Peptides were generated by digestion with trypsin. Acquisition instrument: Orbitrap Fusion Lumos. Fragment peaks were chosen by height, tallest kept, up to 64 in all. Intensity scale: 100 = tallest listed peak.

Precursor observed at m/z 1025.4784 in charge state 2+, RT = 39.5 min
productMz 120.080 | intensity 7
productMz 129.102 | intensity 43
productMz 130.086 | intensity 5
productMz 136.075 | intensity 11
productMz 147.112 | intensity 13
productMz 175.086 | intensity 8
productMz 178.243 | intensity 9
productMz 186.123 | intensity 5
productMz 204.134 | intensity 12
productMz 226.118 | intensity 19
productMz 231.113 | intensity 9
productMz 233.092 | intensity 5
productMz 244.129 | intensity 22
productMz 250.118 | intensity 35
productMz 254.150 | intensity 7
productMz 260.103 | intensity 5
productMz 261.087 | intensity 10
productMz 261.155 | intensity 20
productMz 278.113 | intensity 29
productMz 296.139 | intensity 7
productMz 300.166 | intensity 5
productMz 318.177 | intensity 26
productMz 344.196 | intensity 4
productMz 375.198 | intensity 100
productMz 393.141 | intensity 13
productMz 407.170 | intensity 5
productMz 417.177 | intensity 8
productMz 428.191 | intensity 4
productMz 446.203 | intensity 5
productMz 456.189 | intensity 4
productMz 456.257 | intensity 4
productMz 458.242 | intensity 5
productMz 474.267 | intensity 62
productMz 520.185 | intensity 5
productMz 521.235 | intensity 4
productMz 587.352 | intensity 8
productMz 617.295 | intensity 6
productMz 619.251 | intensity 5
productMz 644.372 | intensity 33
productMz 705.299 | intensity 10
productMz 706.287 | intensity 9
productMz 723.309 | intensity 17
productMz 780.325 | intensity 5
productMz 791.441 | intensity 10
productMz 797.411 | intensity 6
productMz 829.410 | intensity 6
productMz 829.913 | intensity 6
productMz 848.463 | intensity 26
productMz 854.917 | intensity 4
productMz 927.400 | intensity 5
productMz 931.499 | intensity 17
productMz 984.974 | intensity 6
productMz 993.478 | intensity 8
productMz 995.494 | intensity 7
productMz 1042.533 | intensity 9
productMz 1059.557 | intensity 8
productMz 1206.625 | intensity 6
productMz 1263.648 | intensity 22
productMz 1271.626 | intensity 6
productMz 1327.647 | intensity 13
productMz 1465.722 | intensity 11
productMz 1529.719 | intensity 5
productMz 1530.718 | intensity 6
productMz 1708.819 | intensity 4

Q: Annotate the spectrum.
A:
147.112 y(1) +K
204.134 y(2) +G
261.155 y(3) +G
318.177 y(4) +G
375.198 y(5) +G
474.267 y(6) +V
587.352 y(7) +I
644.372 y(8) +G
791.441 y(9) +F
848.463 y(10) +G
995.494 y(11) +M(ox)
1327.647 y(14) +GFQ
1529.719 y(15) +W(ox)
829.410 y(16) 2+ +K
278.113 b(2) +NY
393.141 b(3) +D
521.235 b(4) +K
723.309 b(5) +W(ox)
780.325 b(6) +G
927.400 b(7) +F
129.102 y(1)-H2O
130.086 y(1)-NH3
186.123 y(2)-H2O
244.129 y(3)-NH3
300.166 y(4)-H2O
931.499 y(11)-CH4SO
1059.557 y(12)-CH4SO
1206.625 y(13)-CH4SO
1263.648 y(14)-CH4SO
1465.722 y(15)-CH4SO
797.411 y(16)-CH4SO 2+
260.103 b(2)-H2O
261.087 b(2)-NH3
705.299 b(5)-H2O
706.287 b(5)-NH3
250.118 a(2)
993.478 parent-CH4SO 2+
407.170 internal-W(ox)GF
446.203 internal-DKW(ox)
120.080 imm(F)
136.075 imm(Y)
829.913 y(16) 2+ 13C
1530.718 y(15) 13C

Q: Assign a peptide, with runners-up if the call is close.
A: NYDKW(ox)GFQM(ox)GFGIVGGGGK
ID confidence: 90%